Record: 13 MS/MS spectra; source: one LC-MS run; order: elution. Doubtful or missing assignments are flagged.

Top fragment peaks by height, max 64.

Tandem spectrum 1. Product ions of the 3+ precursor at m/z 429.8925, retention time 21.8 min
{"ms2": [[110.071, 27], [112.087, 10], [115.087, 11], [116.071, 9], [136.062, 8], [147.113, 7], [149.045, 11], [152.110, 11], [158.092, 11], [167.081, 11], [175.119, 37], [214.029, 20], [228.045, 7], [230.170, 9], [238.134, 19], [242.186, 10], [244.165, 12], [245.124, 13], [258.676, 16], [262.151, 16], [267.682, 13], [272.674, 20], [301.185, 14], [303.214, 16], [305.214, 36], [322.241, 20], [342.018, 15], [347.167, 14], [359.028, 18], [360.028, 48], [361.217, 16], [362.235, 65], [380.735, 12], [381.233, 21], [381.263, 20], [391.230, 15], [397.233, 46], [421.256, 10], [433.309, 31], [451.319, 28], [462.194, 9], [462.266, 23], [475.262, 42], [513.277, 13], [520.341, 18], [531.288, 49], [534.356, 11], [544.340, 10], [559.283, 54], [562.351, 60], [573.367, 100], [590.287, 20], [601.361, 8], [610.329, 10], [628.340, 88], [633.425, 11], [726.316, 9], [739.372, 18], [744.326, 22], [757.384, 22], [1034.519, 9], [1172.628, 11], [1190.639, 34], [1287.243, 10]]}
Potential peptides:
1) (+304.21)-AVSPS(+79.97)TVSR - tentative
2) (+304.21)-AVSS(+79.97)PTVSR - speculative
The order of two neighbouring residues is in doubt.
Fragment ions for the first candidate: 175.119 = y1, 262.151 = y2, 361.217 = y3, 462.266 = y4, 726.316 = y6, 562.351 = b3, 158.092 = y1-NH3, 245.124 = y2-NH3, 531.288 = y5-H3PO4, 628.340 = y6-H3PO4, 544.340 = b3-H2O, 534.356 = a3, 397.233 = precursor-H3PO4+++, 112.087 = R-NH3 immonium, 305.214 = tag ion

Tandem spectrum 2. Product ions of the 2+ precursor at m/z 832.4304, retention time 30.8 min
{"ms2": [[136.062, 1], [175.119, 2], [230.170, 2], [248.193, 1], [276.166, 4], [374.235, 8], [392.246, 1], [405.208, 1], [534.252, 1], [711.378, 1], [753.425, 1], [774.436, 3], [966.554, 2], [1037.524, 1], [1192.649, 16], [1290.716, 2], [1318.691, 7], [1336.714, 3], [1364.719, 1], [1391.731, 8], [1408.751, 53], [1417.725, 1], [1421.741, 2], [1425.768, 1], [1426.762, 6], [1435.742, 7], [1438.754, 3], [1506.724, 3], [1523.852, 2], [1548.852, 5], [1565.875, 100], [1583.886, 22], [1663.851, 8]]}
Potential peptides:
1) (+304.21)-S(+79.97)PEK(+304.21)EETR - good
Mods: a TMTpro tag on the N-terminus, phosphorylation on S1 and a TMTpro tag on K4 | Calculated monoisotopic mass: 1662.8475 Da | Bonds covered: 6 of 7
Fragment ions: 175.119 = y1, 276.166 = y2, 405.208 = y3, 534.252 = y4, 966.554 = y5, 1192.649 = y7, 1290.716 = b6-H3PO4, 1663.851 = precursor

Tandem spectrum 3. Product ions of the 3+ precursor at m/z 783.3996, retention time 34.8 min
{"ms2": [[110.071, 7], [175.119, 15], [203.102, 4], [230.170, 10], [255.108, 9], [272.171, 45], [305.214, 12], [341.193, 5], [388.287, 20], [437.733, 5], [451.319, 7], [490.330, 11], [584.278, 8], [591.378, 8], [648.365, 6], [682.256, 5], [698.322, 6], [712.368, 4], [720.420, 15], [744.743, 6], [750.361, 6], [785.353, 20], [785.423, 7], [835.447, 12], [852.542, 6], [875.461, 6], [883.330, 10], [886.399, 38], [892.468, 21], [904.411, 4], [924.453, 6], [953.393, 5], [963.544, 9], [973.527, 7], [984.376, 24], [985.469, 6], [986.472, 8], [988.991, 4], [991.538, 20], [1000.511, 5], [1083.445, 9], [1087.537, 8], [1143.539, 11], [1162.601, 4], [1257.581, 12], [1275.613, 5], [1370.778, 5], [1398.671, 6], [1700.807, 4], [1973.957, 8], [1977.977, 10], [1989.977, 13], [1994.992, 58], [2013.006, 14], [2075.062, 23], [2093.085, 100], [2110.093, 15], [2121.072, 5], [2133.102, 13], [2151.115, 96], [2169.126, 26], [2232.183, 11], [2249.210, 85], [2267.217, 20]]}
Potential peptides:
1) (+304.21)-K(+304.21)DS(+79.97)QNSSQHSVSSLR - fair
2) (+304.21)-K(+304.21)DSQNS(+79.97)SQHSVSSLR - speculative
Too few site-determining ions to place the modification firmly.
Fragment ions for the first candidate: 175.119 = y1, 648.365 = y6, 785.423 = y7, 1000.511 = y9, 1087.537 = y10, 852.542 = b2, 1700.807 = b9, 1973.957 = b12, 1398.671 = y13-H3PO4, 991.538 = a3, 110.071 = H immonium, 305.214 = tag ion

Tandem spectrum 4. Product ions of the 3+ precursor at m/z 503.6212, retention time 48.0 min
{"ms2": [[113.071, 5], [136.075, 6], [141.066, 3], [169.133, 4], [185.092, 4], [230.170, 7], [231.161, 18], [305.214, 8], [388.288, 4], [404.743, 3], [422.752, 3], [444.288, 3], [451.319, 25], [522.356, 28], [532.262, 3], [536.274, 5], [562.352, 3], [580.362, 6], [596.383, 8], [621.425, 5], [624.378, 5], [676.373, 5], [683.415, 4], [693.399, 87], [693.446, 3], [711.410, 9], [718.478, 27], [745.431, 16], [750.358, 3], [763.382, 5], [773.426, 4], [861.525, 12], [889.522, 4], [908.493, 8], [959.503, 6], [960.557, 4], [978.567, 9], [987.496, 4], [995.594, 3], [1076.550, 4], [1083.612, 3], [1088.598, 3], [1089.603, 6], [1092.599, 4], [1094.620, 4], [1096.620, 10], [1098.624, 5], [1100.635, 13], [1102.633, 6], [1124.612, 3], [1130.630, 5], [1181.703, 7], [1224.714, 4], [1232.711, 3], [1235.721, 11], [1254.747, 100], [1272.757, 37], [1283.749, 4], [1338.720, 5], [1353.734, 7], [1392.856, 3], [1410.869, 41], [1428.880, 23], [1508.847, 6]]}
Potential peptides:
1) (+304.21)-RYS(+79.97)PVAK(+304.21) - firm
Mods: a TMTpro tag on the N-terminus, phosphorylation on S3 and a TMTpro tag on K7 | Calculated monoisotopic mass: 1507.8409 Da | Bonds covered: 6 of 6
Fragment ions: 451.319 = y1, 522.356 = y2, 621.425 = y3, 718.478 = y4, 231.161 = b1++, 624.378 = b2, 987.496 = b5, 693.399 = b3-H3PO4, 889.522 = b5-H3PO4, 960.557 = b6-H3PO4, 596.383 = a2, 763.382 = a3, 959.503 = a5, 1508.847 = precursor, 136.075 = Y immonium, 305.214 = tag ion

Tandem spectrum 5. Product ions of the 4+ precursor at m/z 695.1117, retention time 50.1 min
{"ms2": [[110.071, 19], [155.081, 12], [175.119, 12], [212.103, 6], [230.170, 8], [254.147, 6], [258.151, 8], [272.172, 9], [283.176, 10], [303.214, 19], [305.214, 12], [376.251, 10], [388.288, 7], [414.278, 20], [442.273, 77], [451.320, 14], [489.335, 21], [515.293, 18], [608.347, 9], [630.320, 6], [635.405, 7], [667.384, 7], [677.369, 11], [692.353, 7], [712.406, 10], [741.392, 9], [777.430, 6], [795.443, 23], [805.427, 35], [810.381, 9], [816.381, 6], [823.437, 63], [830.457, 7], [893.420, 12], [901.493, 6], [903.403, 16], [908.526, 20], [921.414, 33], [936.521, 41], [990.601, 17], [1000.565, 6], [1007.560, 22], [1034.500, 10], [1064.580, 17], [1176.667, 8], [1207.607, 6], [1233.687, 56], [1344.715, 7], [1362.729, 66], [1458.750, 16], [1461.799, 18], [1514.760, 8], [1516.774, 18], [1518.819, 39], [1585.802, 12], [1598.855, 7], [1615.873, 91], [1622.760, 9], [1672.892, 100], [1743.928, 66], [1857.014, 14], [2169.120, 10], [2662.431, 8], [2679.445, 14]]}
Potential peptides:
1) (+304.21)-HPS(+79.97)SQLAGPGVEGGEGTQK(+304.21)PR - good
2) (+304.21)-HPSS(+79.97)QLAGPGVEGGEGTQK(+304.21)PR - speculative
Too few site-determining ions to place the modification firmly.
Mods: a TMTpro tag on the N-terminus, phosphorylation on S3 and a TMTpro tag on K19 | Calculated monoisotopic mass: 2776.4155 Da | Bonds covered: 13 of 20
Fragment ions for the first candidate: 175.119 = y1, 272.172 = y2, 990.601 = y6, 1176.667 = y8, 1233.687 = y9, 1362.729 = y10, 1461.799 = y11, 1518.819 = y12, 1615.873 = y13, 1672.892 = y14, 1743.928 = y15, 1857.014 = y16, 442.273 = b1, 921.414 = b5, 1034.500 = b6, 1344.715 = y10-H2O, 1598.855 = y13-NH3, 608.347 = b3-H3PO4, 823.437 = b5-H3PO4, 903.403 = b5-H2O, 936.521 = b6-H3PO4, 1007.560 = b7-H3PO4, 1064.580 = b8-H3PO4, 414.278 = a1, 893.420 = a5, 155.081 = int GP, 212.103 = int GPG, 254.147 = int PGV, 110.071 = H immonium, 305.214 = tag ion

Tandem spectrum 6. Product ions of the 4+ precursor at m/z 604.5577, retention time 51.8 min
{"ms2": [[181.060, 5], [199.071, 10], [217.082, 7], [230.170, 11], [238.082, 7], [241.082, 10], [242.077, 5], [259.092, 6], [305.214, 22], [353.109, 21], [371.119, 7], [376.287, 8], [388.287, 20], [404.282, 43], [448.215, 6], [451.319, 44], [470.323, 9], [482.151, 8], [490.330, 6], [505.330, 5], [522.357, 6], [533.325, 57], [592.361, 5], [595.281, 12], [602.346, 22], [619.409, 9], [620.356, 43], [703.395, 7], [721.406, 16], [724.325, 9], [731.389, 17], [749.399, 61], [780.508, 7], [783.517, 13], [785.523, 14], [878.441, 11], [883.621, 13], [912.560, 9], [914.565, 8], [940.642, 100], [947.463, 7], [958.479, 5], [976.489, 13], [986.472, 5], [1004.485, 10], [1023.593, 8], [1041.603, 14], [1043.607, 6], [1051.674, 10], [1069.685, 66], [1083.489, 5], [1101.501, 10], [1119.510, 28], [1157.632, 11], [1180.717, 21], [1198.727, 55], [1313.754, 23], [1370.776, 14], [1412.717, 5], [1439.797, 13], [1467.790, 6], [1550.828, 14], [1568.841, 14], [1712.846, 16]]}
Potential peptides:
1) (+304.21)-VESEES(+79.97)GDEEGK(+304.21)K(+304.21) - firm
Mods: a TMTpro tag on the N-terminus, phosphorylation on S6, a TMTpro tag on K12 and a TMTpro tag on K13 | Calculated monoisotopic mass: 2414.2036 Da | Bonds covered: 12 of 12
Fragment ions: 451.319 = y1, 883.621 = y2, 940.642 = y3, 1069.685 = y4, 1198.727 = y5, 1313.754 = y6, 1370.776 = y7, 404.282 = b1, 533.325 = b2, 620.356 = b3, 749.399 = b4, 878.441 = b5, 1051.674 = y4-H2O, 1180.717 = y5-H2O, 1439.797 = y8-H3PO4, 1568.841 = y9-H3PO4, 602.346 = b3-H2O, 731.389 = b4-H2O, 947.463 = b6-H3PO4, 1004.485 = b7-H3PO4, 1119.510 = b8-H3PO4, 376.287 = a1, 505.330 = a2, 592.361 = a3, 721.406 = a4, 199.071 = int ES-H2O, 217.082 = int ES, 241.082 = int EE-H2O, 259.092 = int EE, 490.330 = int GK(+304.21), 305.214 = tag ion

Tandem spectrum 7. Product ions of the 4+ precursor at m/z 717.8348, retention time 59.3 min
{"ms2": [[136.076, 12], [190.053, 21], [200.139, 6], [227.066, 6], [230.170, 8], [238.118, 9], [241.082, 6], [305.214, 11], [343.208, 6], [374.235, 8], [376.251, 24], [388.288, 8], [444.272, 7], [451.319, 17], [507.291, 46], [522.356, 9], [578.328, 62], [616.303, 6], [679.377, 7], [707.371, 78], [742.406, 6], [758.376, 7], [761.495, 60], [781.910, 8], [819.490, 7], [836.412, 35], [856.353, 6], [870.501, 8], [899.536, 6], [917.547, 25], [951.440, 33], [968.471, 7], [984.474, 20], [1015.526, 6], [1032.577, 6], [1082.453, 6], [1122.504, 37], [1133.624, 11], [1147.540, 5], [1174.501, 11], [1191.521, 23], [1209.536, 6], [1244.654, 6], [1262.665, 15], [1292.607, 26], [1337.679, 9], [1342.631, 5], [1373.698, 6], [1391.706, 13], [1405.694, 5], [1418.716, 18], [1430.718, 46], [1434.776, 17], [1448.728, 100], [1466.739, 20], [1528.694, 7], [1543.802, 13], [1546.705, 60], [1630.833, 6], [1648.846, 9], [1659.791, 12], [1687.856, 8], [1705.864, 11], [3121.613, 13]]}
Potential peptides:
1) (+304.21)-AMAEEDNGSIGEETDSS(+79.97)PGRK(+304.21) - fair
2) (+304.21)-AMAEEDNGSIGEETDS(+79.97)SPGRK(+304.21) - speculative
Too few site-determining ions to place the modification firmly.
Fragment ions for the first candidate: 451.319 = y1, 761.495 = y4, 1015.526 = y6, 616.303 = y8++, 1546.705 = y11, 1659.791 = y12, 376.251 = b1, 507.291 = b2, 578.328 = b3, 707.371 = b4, 836.412 = b5, 951.440 = b6, 1122.504 = b8, 1209.536 = b9, 917.547 = y6-H3PO4, 1032.577 = y7-H3PO4, 1133.624 = y8-H3PO4, 1262.665 = y9-H3PO4, 1342.631 = y9-H2O, 1391.706 = y10-H3PO4, 1448.728 = y11-H3PO4, 1528.694 = y11-H2O, 1648.846 = y13-H3PO4, 1705.864 = y14-H3PO4, 1191.521 = b9-H2O, 679.377 = a4, 305.214 = tag ion

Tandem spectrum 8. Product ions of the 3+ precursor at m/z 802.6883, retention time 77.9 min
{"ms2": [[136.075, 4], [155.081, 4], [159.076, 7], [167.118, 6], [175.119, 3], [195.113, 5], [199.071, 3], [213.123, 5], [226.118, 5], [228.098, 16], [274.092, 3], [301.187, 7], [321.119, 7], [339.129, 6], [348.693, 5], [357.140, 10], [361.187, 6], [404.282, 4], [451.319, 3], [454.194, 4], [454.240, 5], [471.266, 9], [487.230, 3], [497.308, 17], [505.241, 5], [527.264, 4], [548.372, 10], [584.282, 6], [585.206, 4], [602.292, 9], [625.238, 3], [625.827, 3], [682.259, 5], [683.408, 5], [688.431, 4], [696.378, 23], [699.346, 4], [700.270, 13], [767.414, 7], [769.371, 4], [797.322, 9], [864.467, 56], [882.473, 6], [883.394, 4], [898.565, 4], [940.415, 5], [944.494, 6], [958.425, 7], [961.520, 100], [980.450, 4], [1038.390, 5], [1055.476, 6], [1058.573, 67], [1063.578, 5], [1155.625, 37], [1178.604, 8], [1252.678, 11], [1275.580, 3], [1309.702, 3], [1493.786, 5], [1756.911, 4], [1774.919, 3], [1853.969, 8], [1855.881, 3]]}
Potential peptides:
1) (+42.01)-SSGT(+79.97)PPPS(+79.97)PSGPPPPPAPQPQAR - tentative
2) (+42.01)-S(+79.97)SGTPPPS(+79.97)PSGPPPPPAPQPQAR - speculative
3) (+42.01)-SS(+79.97)GTPPPS(+79.97)PSGPPPPPAPQPQAR - speculative
Too few site-determining ions to place the modification firmly.
Fragment ions for the first candidate: 175.119 = y1, 471.266 = y4, 696.378 = y6, 348.693 = y6++, 767.414 = y7, 864.467 = y8, 961.520 = y9, 1058.573 = y10, 1155.625 = y11, 1252.678 = y12, 1309.702 = y13, 1493.786 = y15, 454.240 = y4-NH3, 944.494 = y9-NH3, 1756.911 = y18-H3PO4, 1853.969 = y19-H3PO4, 199.071 = b2-H2O, 357.140 = b4-H3PO4, 454.194 = b5-H3PO4, 155.081 = int GP, 167.118 = int PP-CO, 195.113 = int PP, 226.118 = int PQ

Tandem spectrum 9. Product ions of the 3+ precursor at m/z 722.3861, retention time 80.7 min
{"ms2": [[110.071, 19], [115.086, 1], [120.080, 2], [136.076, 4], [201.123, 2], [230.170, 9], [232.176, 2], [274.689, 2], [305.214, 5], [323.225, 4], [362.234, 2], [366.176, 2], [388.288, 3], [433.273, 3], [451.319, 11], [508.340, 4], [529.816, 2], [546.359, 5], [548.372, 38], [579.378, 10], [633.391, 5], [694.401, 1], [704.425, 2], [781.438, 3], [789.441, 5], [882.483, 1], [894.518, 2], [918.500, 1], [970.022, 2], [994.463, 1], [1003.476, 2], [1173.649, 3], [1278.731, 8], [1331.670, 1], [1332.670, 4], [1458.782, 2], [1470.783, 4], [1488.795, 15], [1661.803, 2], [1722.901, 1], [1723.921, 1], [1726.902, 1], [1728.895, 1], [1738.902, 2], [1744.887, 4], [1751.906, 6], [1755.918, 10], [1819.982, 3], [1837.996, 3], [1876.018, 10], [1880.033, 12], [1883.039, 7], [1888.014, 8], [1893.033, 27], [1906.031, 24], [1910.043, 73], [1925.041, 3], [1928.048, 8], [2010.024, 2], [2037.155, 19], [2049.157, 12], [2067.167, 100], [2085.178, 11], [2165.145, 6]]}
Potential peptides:
1) (+304.21)-GALSSS(+79.97)LRDLSDAGK(+304.21) - tentative
2) (+304.21)-GALSS(+79.97)SLRDLSDAGK(+304.21) - speculative
Too few site-determining ions to place the modification firmly.
Fragment ions for the first candidate: 451.319 = y1, 508.340 = y2, 579.378 = y3, 694.401 = y4, 781.438 = y5, 894.518 = y6, 1278.731 = y9, 362.234 = b1, 433.273 = b2, 546.359 = b3, 633.391 = b4, 789.441 = b6-H3PO4, 529.816 = b8-H3PO4++, 1173.649 = b9-H3PO4, 1488.795 = b12-H3PO4, 2165.145 = precursor, 305.214 = tag ion

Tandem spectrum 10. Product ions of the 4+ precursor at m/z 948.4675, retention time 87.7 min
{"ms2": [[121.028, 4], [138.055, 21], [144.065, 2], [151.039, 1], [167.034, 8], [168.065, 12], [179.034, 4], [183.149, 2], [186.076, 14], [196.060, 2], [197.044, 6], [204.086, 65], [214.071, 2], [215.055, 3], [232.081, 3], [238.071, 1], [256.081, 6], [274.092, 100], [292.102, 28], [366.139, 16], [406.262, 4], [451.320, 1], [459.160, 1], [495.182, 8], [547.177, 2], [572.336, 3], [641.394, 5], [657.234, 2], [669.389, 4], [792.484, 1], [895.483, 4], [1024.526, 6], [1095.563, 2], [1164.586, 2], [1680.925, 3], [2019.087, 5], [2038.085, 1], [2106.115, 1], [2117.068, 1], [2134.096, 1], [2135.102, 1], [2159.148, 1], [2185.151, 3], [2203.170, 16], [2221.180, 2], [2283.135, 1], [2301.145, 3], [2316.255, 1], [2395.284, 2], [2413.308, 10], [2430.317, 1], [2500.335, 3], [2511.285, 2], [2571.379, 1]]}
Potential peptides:
1) (+304.21)-TPS(+79.97)PPEEASPLPSPTAS(+79.97)PNHTLAPASPAPVRPR - tentative
2) (+304.21)-TPS(+79.97)PPEEASPLPS(+79.97)PTASPNHTLAPASPAPVRPR - speculative
3) (+304.21)-TPS(+79.97)PPEEASPLPSPTASPNHTLAPAS(+79.97)PAPVRPR - speculative
4) (+304.21)-TPS(+79.97)PPEEASPLPSPT(+79.97)ASPNHTLAPASPAPVRPR - speculative
Too few site-determining ions to place the modification firmly.
Fragment ions for the first candidate: 792.484 = y7, 1680.925 = y16, 2117.068 = y20, 2301.145 = y22, 2511.285 = y24, 406.262 = b1, 2019.087 = y20-H3PO4, 2106.115 = y21-H3PO4, 2203.170 = y22-H3PO4, 2283.135 = y22-H2O, 2316.255 = y23-H3PO4, 2413.308 = y24-H3PO4, 2500.335 = y25-H3PO4, 2571.379 = y26-H3PO4, 572.336 = b3-H3PO4, 669.389 = b4-H3PO4, 895.483 = b6-H3PO4, 1024.526 = b7-H3PO4, 1095.563 = b8-H3PO4

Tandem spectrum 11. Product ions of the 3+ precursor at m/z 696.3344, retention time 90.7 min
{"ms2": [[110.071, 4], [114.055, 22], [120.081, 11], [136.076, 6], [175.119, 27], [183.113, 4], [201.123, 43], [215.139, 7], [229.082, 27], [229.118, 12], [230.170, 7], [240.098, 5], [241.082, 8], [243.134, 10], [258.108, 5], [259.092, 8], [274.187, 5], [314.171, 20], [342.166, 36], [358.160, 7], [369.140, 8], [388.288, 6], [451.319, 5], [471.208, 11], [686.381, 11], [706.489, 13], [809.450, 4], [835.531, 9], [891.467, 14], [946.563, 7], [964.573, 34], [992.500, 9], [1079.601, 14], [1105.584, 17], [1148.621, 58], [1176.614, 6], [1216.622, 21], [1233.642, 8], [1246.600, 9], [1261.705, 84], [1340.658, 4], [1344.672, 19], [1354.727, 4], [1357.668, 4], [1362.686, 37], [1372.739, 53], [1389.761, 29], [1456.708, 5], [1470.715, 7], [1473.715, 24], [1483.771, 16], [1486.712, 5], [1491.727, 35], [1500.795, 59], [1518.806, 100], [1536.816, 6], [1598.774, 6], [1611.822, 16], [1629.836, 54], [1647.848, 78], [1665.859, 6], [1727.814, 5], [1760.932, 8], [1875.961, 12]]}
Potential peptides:
1) (+42.01)-ADLEEQLS(+79.97)DEEK(+304.21)VR - firm
Mods: acetylation on the N-terminus, phosphorylation on S8 and a TMTpro tag on K12 | Calculated monoisotopic mass: 2085.9792 Da | Bonds covered: 11 of 13
Fragment ions: 175.119 = y1, 274.187 = y2, 706.489 = y3, 835.531 = y4, 964.573 = y5, 1079.601 = y6, 1246.600 = y7, 114.055 = b1, 229.082 = b2, 342.166 = b3, 471.208 = b4, 946.563 = y5-H2O, 1148.621 = y7-H3PO4, 1261.705 = y8-H3PO4, 1389.761 = y9-H3PO4, 1470.715 = y9-NH3, 1518.806 = y10-H3PO4, 1598.774 = y10-H2O, 1647.848 = y11-H3PO4, 1727.814 = y11-H2O, 1760.932 = y12-H3PO4, 1875.961 = y13-H3PO4, 314.171 = a3, 201.123 = int DL-CO, 215.139 = int LE-CO, 229.118 = int DL, 240.098 = int EQ-H2O, 241.082 = int EE-H2O, 243.134 = int LE, 258.108 = int EQ, 259.092 = int EE, 358.160 = int DLE

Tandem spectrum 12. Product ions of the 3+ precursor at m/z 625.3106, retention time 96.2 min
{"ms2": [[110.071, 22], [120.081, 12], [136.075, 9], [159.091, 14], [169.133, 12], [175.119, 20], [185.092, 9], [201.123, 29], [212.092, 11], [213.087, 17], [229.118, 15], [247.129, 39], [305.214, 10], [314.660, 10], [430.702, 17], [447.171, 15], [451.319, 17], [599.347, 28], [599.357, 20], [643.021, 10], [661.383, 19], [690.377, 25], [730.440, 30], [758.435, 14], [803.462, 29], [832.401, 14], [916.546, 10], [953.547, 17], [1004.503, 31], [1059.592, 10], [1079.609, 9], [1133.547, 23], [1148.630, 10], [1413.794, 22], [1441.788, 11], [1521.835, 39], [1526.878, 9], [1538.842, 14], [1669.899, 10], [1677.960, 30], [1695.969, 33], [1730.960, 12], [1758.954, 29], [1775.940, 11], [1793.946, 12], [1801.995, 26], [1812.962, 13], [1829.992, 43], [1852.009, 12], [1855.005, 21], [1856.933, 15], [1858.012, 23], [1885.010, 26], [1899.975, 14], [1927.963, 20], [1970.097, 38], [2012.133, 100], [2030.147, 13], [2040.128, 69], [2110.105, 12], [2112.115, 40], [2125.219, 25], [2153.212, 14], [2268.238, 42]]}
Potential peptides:
1) (+304.21)-RS(+79.97)S(+79.97)YLLAITTER - good
Mods: a TMTpro tag on the N-terminus, phosphorylation on S2 and phosphorylation on S3 | Calculated monoisotopic mass: 1872.9072 Da | Bonds covered: 6 of 11
Fragment ions: 175.119 = y1, 690.377 = y6, 803.462 = y7, 916.546 = y8, 1079.609 = y9, 314.660 = b2++, 1148.630 = y10-H3PO4, 430.702 = b4-H3PO4++, 136.075 = Y immonium, 305.214 = tag ion

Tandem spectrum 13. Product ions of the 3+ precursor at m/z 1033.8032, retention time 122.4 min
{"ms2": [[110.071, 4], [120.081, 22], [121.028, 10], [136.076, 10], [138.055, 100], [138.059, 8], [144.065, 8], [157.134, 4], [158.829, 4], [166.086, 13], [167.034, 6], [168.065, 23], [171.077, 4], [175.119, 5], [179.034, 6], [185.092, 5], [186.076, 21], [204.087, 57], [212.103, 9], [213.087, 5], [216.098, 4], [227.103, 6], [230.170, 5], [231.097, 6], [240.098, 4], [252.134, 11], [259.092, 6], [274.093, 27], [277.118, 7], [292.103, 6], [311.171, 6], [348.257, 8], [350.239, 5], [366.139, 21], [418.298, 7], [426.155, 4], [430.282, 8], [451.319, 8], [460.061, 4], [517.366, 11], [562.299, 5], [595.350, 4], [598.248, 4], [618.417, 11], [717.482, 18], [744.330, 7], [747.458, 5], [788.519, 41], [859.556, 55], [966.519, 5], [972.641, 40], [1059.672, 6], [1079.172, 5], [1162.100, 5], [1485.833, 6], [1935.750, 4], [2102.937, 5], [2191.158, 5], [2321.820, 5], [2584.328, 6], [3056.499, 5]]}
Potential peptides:
1) (+304.21)-IVTVAAISQDS(+79.97)NPAT(+79.97)PNVSTNMEEF - speculative
2) (+304.21)-IVTVAAISQDSNPAT(+79.97)PNVS(+79.97)TNMEEF - speculative
3) (+304.21)-IVTVAAISQDS(+79.97)NPATPNVS(+79.97)TNMEEF - speculative
4) (+304.21)-IVTVAAISQDSNPAT(+79.97)PNVST(+79.97)NMEEF - speculative
Too few site-determining ions to place the modification firmly.
Fragment ions for the first candidate: 166.086 = y1, 418.298 = b1, 517.366 = b2, 618.417 = b3, 717.482 = b4, 788.519 = b5, 859.556 = b6, 972.641 = b7, 1059.672 = b8, 277.118 = y2-H2O, 1485.833 = b12-H3PO4, 311.171 = int PNV, 120.081 = F immonium

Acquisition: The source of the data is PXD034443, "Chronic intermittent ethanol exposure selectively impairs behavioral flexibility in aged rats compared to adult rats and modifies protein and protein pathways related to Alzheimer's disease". The sample was taken from Rattus norvegicus. Sample conditions: material: hippocampus; time: young adult (8 weeks old at start); extract: phosphopeptide enrichment; tmt mix: ethanol gavage and water gavage rats; fraction: 3. Digestion protease: trypsin. Which instrument? Q Exactive HF.